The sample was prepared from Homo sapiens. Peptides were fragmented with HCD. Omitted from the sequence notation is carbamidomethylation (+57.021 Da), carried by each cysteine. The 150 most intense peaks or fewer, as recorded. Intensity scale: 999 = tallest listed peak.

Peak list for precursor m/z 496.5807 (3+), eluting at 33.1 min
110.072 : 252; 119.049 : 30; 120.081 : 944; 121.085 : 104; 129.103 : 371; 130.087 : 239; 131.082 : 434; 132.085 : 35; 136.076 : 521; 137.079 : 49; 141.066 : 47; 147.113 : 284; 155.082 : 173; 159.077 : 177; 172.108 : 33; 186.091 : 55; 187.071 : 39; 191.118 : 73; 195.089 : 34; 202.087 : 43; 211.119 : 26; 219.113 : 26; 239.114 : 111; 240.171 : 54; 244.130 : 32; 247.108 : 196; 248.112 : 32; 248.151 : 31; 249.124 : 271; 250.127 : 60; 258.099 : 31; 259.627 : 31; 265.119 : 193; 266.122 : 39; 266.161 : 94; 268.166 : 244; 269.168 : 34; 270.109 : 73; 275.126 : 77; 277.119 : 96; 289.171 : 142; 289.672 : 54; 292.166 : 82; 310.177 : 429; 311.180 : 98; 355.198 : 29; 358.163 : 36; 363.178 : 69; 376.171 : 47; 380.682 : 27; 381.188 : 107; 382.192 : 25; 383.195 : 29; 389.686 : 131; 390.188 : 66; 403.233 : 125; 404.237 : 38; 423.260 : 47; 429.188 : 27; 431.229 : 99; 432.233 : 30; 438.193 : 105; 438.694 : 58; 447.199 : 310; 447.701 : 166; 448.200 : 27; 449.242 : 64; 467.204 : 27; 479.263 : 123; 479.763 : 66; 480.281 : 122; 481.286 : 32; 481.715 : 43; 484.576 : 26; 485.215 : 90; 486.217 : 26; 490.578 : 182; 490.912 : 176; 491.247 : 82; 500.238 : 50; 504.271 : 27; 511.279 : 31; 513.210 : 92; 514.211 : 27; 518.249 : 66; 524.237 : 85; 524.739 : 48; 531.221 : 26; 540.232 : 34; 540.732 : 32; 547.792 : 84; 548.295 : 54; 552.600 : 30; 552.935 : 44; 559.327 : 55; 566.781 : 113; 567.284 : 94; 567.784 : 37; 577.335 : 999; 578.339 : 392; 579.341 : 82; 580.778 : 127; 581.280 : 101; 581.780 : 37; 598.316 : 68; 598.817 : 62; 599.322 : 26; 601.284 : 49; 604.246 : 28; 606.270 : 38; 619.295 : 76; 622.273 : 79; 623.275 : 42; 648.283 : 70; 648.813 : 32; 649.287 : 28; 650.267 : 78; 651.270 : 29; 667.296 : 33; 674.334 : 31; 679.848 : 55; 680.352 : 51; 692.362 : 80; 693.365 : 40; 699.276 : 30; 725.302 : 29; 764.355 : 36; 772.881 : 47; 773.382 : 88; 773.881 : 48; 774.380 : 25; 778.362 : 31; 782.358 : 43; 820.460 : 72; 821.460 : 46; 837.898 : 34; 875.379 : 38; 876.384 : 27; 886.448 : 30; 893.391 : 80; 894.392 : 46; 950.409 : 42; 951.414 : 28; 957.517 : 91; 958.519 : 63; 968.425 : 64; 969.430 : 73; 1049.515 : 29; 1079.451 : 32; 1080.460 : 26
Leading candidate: EYTHHKDPGIYK [confident, 99%]
PTMs: none
Elemental formula: C68H98N18O20
Share of listed intensity explained: 62%
Protein's organism: Homo sapiens
Measured neutral mass: 1486.720 Da
Stretches of unproven order: none
Fragment matches: 577.34: y5, 136.08: imm. Y, 310.18: y2, 578.34: y5 iso1, 129.10: y1-H2O, 447.20: b7-H2O++, 147.11: y1, 110.07: imm. H, 268.17: int PGI, 130.09: y1-NH3, 265.12: a2, 490.58: parent-H2O+++, 490.91: parent-H2O+++ iso1, 155.08: int PG, 447.70: b7-H2O++ iso1, 289.17: y5++, 389.69: b6-H2O++, 580.78: b10-H2O++, 479.26: y8++, 480.28: y4, 239.11: int TH, 381.19: int HKD, 581.28: b10-H2O++ iso1, 431.23: int PGIY, 311.18: y2 iso1, 266.16: int HK, 513.21: b4-H2O, 957.52: y8, 524.24: b9-H2O++, 547.79: y9++, 292.17: y2-H2O, 491.25: parent-H2O+++ iso2, 579.34: y5 iso2, 893.39: b7-H2O, 692.36: y6, 650.27: b5-H2O, 275.13: int HH, 270.11: int DPG, 820.46: y7, 598.32: y10++, 390.19: b6-H2O++ iso1, 518.25: int HHKD, 479.76: y8++ iso1, 958.52: y8 iso1, 598.82: y10++ iso1, 679.85: y11++, 289.67: y5++ iso1, 548.30: y9++ iso1, 680.35: y11++ iso1, 137.08: imm. Y iso1, 524.74: b9-H2O++ iso1, 376.17: int THH, 423.26: y3, 894.39: b7-H2O iso1, 821.46: y7 iso1, 693.37: y6 iso1, 266.12: a2 iso1, 581.78: b10-H2O++ iso2, 358.16: int THH-H2O, 269.17: int PGI iso1, 481.29: y4 iso1, 244.13: int KD, 778.36: b6-H2O, 432.23: int PGIY iso1, 651.27: b5-H2O iso1, 383.20: int DPGI, 504.27: int THHK, 514.21: b4-H2O iso1, 448.20: b7-H2O++ iso2, 211.12: int TH-CO, 599.32: y10++ iso2, 531.22: b4, 382.19: int HKD iso1